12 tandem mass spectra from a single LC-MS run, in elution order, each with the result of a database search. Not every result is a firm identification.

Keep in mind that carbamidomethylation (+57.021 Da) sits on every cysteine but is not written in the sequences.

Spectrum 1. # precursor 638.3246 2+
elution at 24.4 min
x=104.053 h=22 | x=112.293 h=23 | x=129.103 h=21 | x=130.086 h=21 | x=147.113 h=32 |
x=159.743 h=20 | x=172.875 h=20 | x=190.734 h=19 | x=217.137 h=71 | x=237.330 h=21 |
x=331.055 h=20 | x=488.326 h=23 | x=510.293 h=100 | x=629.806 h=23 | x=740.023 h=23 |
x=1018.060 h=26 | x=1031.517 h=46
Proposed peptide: unidentified
Neutral mass: 1274.635 Da

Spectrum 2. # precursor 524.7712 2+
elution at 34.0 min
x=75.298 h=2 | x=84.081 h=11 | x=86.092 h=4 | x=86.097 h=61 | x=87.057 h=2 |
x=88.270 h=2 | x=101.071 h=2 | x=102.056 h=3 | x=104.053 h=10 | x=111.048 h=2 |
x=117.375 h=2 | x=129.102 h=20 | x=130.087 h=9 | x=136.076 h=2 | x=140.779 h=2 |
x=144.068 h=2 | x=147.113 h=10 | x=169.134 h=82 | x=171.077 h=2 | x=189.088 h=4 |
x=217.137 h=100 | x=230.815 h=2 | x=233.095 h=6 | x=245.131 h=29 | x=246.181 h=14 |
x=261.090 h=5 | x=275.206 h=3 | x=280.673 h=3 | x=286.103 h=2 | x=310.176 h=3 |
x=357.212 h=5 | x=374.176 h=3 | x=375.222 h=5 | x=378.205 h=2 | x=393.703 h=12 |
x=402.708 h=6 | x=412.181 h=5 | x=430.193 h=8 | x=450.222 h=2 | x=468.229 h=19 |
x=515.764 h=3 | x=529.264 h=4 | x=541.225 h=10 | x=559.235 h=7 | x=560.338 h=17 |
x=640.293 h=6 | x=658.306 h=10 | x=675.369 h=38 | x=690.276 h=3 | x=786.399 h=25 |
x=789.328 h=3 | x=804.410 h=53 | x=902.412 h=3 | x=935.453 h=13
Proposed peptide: none found
Neutral mass: 1047.528 Da

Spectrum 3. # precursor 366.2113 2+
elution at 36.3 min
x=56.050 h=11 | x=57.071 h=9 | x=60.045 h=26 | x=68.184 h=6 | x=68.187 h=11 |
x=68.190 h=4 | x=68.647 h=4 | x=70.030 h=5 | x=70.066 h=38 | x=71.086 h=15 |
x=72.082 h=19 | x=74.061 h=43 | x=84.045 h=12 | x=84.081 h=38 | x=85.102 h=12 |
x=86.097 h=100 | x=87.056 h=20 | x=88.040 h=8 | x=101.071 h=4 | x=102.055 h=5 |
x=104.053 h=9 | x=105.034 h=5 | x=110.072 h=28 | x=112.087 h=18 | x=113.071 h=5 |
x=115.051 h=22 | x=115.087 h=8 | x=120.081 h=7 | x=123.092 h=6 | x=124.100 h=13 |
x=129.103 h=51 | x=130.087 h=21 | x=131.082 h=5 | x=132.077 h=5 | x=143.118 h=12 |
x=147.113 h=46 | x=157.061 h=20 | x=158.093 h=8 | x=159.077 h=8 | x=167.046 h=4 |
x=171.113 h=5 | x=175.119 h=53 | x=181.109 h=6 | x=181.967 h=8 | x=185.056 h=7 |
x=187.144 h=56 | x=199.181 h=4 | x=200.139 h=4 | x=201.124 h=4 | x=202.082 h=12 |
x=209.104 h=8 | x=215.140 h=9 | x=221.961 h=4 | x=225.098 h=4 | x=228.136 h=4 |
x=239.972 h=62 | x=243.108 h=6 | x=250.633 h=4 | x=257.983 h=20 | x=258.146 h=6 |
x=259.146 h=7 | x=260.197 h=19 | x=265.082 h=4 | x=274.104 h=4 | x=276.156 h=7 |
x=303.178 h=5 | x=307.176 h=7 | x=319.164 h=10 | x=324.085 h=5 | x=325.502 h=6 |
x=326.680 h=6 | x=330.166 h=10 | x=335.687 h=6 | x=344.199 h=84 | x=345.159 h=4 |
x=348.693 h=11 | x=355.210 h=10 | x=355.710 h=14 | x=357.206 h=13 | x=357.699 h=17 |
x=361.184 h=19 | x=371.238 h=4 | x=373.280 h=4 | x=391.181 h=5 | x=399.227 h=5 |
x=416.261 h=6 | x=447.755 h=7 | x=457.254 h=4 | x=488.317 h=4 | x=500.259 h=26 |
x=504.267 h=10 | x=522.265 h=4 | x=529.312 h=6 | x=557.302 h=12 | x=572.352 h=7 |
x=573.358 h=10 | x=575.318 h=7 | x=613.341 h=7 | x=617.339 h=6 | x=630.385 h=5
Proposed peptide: unassigned
Neutral mass: 730.408 Da

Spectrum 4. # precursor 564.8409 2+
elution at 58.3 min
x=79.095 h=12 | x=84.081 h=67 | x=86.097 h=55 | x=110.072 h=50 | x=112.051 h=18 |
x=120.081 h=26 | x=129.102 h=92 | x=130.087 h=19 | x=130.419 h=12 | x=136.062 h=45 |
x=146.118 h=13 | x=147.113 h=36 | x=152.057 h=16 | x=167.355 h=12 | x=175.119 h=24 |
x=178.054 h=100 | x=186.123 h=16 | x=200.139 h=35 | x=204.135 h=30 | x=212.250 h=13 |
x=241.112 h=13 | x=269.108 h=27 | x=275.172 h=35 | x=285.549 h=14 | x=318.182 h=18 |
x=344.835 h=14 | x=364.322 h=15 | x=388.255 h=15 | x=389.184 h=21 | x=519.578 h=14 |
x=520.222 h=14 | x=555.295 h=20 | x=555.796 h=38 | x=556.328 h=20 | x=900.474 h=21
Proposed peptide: KGDNVKVIAGK
Estimated confidence: 0.85
Error: +0.9 ppm
Protein match: Large ribosomal subunit protein uL24 (rplX, P60734)
Neutral mass: 1127.667 Da
Labelled peaks: 129.102 = y1-H2O | 84.081 = imm K-NH3 | 86.097 = imm L/I | 147.113 = y1 | 275.172 = y3 | 204.135 = y2 | 556.328 = parent-NH3++ | 130.087 = y1-NH3 | 186.123 = b2 | 388.255 = y4

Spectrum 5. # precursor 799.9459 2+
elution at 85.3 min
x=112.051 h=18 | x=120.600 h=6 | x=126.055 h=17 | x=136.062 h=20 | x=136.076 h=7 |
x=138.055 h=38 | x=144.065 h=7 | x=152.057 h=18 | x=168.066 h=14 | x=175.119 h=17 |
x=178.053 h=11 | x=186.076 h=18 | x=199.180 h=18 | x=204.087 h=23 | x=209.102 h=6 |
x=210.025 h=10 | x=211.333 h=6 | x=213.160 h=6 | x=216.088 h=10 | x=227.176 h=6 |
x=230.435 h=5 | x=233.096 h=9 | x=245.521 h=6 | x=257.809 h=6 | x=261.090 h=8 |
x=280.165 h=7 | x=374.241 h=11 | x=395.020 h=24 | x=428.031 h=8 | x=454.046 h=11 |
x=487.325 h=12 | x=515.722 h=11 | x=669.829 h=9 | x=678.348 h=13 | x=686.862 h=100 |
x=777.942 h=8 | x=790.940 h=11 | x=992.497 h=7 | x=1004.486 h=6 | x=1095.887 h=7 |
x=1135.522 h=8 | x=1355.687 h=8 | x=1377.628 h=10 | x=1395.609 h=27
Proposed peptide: unknown
Neutral mass: 1597.877 Da

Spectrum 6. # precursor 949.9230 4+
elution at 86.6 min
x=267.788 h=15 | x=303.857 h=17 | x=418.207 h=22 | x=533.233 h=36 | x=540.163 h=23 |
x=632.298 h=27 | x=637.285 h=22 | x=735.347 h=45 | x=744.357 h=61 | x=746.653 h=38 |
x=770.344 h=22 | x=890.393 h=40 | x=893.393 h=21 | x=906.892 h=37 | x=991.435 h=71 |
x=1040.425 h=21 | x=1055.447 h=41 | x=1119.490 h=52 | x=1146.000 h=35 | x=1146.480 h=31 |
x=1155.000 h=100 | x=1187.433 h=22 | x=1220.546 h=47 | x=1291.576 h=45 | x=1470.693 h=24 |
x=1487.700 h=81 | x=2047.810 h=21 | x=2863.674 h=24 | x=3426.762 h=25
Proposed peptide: no confident match
Neutral mass: 3795.663 Da
Some peaks fit a peptide that may have been co-isolated: GHDDDSSSKEEPAKEEAPAEQAPVATQTEEVDENR [z=4] - 418.207 = y3 | 533.233 = y4 | 632.298 = y5 | 991.435 = y8 | 1119.490 = y9 | 1220.546 = y10 | 1291.576 = y11 | 1487.700 = y13

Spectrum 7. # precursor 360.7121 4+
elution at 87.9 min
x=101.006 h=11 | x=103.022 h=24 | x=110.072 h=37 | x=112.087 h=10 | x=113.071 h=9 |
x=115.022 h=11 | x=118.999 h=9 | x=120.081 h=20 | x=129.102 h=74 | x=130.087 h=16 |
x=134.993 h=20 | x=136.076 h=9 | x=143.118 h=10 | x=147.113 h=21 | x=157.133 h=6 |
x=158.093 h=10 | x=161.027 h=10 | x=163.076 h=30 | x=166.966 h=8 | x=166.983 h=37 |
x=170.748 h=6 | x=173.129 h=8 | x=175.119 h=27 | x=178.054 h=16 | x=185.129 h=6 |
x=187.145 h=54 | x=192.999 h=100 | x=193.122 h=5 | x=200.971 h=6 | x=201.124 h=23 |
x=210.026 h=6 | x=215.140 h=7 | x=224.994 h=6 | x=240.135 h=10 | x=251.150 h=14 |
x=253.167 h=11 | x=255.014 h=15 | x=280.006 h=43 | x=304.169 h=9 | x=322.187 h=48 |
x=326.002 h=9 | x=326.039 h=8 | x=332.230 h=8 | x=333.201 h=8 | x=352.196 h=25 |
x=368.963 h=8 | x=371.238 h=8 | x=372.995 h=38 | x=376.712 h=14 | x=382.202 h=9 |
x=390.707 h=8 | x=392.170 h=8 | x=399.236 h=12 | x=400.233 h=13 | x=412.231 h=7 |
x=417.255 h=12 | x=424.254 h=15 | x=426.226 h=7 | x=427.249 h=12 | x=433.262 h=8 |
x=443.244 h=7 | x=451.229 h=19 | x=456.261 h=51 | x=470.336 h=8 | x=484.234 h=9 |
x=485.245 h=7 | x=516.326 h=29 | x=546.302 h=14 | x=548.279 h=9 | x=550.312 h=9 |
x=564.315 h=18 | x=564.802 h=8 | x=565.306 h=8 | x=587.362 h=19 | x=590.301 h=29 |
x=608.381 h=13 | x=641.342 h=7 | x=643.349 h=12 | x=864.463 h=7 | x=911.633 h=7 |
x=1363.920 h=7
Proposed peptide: unassigned
Neutral mass: 1438.819 Da

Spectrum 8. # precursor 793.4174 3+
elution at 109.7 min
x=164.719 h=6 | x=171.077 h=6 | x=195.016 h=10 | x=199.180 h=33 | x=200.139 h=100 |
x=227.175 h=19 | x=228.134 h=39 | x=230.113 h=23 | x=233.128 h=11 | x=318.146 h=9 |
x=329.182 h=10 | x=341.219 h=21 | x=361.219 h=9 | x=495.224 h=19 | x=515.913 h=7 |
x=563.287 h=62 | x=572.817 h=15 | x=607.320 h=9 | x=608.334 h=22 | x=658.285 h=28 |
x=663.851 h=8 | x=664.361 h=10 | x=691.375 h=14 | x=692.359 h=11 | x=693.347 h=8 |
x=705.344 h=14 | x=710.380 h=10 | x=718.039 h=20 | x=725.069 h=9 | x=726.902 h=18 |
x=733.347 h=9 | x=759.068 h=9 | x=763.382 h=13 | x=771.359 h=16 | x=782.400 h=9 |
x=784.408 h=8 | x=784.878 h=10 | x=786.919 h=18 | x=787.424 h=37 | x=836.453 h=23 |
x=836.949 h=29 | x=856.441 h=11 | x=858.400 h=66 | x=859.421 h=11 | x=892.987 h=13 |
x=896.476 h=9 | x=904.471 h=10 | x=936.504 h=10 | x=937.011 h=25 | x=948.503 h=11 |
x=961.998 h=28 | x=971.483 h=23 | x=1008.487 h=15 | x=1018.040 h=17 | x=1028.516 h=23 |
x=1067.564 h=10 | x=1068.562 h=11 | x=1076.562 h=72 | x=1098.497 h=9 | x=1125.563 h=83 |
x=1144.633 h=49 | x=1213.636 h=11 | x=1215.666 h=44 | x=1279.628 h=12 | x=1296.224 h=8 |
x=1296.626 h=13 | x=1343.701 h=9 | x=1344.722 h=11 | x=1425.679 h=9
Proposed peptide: not identified
Neutral mass: 2377.230 Da
Some peaks fit a peptide that may have been co-isolated: IINATSQAGVEGNPGLSLYCSTK [z=3] - 227.175 = b2 | 341.219 = b3 | 495.224 = y4 | 658.285 = y5 | 858.400 = y7 | 971.483 = y8 | 1125.563 = y10 | 1296.626 = y12

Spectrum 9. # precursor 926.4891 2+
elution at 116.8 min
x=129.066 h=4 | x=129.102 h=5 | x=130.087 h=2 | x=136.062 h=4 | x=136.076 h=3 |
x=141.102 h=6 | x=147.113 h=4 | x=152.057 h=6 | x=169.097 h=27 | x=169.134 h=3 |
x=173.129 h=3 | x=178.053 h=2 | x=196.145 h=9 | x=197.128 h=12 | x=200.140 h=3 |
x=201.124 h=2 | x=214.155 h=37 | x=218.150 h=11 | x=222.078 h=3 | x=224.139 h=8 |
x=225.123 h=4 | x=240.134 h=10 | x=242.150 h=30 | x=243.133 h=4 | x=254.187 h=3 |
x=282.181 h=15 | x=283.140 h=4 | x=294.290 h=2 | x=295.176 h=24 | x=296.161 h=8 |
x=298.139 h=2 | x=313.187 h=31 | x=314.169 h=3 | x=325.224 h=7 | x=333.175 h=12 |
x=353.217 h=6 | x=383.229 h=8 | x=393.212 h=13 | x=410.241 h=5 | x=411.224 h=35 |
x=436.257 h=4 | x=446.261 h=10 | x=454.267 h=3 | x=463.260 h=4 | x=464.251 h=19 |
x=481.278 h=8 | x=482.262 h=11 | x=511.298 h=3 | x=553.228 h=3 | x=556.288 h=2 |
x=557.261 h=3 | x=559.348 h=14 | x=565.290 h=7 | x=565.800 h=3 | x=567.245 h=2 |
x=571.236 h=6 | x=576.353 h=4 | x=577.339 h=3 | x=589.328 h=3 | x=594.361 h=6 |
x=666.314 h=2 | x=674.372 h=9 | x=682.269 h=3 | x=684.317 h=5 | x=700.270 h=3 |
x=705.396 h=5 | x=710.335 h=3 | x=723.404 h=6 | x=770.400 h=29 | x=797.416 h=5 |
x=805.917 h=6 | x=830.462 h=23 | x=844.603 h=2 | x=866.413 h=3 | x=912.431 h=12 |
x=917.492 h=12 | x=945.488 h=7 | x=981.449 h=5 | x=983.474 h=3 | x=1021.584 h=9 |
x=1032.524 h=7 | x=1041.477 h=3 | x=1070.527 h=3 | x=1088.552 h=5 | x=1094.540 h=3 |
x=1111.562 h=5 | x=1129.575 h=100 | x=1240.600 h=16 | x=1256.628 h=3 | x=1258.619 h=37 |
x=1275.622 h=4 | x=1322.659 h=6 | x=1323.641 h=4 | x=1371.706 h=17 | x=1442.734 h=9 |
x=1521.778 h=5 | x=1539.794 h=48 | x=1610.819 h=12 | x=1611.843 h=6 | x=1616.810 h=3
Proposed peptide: none found
Neutral mass: 1850.964 Da

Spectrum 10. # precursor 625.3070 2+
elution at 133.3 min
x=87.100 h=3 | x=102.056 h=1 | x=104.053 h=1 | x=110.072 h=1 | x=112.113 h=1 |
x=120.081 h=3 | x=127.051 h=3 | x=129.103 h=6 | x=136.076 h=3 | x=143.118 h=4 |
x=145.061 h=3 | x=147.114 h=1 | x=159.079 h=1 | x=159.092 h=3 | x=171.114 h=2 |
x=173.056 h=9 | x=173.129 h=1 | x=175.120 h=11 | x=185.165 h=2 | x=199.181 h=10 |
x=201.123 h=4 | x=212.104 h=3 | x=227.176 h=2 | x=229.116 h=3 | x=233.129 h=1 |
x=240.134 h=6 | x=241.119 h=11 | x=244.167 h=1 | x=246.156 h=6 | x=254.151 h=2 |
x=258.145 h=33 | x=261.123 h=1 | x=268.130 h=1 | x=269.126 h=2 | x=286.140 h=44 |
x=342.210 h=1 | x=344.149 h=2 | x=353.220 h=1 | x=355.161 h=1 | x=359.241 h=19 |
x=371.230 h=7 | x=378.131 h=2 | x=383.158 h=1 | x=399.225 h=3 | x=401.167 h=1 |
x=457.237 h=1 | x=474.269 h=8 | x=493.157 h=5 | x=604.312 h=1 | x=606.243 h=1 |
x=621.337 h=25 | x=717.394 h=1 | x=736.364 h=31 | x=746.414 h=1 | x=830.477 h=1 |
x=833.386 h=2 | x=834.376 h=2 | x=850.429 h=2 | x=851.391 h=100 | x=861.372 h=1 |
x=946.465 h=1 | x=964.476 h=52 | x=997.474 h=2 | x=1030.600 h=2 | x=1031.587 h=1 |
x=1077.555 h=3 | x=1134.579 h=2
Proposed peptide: none found
Neutral mass: 1248.599 Da

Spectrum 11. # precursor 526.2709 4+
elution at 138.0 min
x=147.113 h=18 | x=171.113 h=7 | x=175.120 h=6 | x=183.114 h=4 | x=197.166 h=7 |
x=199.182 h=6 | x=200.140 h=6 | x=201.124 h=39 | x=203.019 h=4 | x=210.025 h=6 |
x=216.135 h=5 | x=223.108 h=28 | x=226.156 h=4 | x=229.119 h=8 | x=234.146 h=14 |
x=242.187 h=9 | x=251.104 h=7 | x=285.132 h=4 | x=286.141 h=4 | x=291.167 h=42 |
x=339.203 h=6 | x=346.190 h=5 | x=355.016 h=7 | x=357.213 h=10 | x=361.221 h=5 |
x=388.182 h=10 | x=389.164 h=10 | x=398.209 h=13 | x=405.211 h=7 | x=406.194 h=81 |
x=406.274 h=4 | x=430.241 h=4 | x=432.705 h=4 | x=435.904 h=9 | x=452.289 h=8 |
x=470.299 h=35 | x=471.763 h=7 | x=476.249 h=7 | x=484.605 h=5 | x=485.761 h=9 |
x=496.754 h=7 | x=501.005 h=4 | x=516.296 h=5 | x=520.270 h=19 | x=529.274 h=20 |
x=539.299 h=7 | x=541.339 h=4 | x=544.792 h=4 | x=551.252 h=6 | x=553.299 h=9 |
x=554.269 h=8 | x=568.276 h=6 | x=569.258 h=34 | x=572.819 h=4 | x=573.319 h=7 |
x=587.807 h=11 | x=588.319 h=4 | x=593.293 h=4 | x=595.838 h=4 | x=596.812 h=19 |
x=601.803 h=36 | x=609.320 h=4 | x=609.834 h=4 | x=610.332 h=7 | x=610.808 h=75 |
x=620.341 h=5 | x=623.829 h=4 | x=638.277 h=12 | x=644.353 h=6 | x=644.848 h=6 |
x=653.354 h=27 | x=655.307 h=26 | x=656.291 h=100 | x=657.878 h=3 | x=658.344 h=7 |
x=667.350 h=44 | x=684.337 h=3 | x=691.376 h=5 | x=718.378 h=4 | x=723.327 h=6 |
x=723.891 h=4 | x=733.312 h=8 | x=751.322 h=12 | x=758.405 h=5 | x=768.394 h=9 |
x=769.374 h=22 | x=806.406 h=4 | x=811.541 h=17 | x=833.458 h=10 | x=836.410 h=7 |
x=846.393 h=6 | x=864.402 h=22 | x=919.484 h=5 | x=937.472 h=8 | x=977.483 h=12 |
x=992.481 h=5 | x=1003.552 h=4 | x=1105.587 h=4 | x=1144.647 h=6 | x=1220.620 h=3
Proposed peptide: none found
Neutral mass: 2101.054 Da

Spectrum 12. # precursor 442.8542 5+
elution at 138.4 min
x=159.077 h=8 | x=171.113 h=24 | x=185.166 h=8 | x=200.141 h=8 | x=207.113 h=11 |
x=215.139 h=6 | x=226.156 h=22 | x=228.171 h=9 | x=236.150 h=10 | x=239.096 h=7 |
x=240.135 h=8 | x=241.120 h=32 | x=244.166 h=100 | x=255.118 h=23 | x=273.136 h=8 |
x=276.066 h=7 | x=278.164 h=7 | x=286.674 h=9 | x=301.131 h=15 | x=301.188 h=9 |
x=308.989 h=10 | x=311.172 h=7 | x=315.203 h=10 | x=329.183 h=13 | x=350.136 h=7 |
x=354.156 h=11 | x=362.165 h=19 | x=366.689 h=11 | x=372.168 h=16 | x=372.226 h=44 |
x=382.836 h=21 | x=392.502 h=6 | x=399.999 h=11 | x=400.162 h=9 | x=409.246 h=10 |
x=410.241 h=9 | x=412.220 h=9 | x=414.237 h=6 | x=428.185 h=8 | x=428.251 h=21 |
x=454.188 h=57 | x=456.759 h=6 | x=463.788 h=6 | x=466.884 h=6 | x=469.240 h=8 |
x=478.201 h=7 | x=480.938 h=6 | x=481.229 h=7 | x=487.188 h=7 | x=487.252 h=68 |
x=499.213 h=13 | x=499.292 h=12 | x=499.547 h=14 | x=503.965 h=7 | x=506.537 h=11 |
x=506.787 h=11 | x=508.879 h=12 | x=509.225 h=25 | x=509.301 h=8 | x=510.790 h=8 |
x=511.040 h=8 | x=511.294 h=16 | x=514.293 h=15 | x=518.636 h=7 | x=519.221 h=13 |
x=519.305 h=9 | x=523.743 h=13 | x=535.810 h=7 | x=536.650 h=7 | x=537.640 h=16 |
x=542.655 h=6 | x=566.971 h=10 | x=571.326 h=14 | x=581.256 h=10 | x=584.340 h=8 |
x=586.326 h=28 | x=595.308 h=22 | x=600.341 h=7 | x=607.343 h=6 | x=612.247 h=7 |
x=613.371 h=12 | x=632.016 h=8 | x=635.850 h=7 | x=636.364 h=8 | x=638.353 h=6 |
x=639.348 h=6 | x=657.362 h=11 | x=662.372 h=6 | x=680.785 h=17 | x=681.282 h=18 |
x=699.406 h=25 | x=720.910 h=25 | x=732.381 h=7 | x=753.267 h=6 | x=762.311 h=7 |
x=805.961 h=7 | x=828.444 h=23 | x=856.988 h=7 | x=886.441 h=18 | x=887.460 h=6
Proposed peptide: unidentified
Neutral mass: 2209.235 Da

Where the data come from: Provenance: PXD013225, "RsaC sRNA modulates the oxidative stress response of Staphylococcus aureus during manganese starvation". Organism(s): Staphylococcus aureus. The study examines how the atypical small RNA RsaC of Staphylococcus aureus controls the oxidative stress response, manganese import and nutritional immunity. Label-free proteomics compared cytoplasmic proteins of tested strains grown for 6 h in BHI or in manganese-depleted (chelex-treated) BHI with or without added MnCl2. Sample conditions: material: cytoplasmic proteins; method: label-free nanoLC-MS/MS. Proteins were subjected to digestion with trypsin.